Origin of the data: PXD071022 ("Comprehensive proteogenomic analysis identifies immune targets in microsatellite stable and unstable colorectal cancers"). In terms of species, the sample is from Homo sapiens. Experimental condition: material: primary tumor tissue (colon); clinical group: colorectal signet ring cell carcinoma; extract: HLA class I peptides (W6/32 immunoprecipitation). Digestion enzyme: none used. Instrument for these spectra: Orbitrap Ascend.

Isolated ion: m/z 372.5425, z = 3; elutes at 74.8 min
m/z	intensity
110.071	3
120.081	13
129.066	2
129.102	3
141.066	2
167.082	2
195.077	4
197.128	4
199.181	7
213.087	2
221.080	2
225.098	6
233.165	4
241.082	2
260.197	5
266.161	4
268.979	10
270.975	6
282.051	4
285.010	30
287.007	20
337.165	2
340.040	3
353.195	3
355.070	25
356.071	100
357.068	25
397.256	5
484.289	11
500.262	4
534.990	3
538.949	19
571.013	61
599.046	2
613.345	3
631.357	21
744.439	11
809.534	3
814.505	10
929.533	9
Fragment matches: 260.197: y2; 397.256: y3; 484.289: y4; 631.357: y5; 744.439: y6; 613.345: y5-H2O; 241.082: b2-H2O; 110.071: Imm-H; 120.081: Imm-F
Leading candidate: EELLFSHKL, 0.99
Modified residues: none
Molecular formula: C52H82N12O15
Theoretical neutral mass: 1114.6023 Da
Explained intensity: 16%
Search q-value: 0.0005
Precursor neutral mass: 1114.606 Da